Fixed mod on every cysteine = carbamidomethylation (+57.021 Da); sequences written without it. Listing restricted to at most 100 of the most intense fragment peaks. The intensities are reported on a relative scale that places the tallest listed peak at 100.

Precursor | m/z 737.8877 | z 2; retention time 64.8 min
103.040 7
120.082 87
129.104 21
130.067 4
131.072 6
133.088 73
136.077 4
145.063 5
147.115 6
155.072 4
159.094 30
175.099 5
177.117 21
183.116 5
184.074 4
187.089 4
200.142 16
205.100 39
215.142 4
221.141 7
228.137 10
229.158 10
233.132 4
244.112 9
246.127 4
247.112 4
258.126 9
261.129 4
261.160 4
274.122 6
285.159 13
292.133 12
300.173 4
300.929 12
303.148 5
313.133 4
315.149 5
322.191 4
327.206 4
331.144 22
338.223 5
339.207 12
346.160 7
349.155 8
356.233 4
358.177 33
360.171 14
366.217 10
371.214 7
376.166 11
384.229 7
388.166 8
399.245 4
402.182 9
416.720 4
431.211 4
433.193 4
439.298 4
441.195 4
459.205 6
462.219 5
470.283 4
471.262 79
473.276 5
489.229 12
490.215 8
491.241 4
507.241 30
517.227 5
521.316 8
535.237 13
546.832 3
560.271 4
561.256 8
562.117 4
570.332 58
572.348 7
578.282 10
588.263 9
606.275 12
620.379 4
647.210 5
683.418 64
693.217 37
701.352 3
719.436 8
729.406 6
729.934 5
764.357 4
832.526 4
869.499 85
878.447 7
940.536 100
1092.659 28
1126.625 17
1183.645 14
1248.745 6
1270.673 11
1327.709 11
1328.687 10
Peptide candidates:
  FGSGWAWLVLD(-h2o)GGK	90%
Precursor error: +13.8 ppm
Explained intensity: 61%
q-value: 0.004
Observed mass: 1473.761 Da
Labelled peaks:
147.115	y1+
261.160	y3+
358.177	y4+
471.262	y5+
570.332	y6+
683.418	y7+
869.499	y8+
940.536	y9+
1126.625	y10+
1183.645	y11+
1270.673	y12+
205.100	b2+
292.133	b3+
349.155	b4+
535.237	b5+
606.275	b6+
129.104	y1-H2O+
187.089	b2-H2O+
274.122	b3-H2O+
331.144	b4-H2O+
517.227	b5-H2O+
588.263	b6-H2O+
507.241	a5+
578.282	a6+
145.063	GS internal
244.112	GW internal
258.126	WA internal
300.173	WL internal
315.149	GWA internal
371.214	AWL internal
388.166	GSGW internal
399.245	WLV internal
402.182	SGWA internal
470.283	AWLV internal
120.082	imm F
159.094	imm W

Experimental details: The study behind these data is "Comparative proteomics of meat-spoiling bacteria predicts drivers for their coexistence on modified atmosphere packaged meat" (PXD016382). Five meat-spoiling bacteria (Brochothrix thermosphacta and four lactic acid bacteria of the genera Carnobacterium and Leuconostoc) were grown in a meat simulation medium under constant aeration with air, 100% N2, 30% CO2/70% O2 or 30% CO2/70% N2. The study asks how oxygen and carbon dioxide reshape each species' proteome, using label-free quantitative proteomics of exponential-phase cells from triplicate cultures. The sample: material: bacterial cells; medium: meat simulation medium; time: exponential growth phase. The enzyme used for digestion was trypsin. Measured on Q Exactive HF-X (HCD).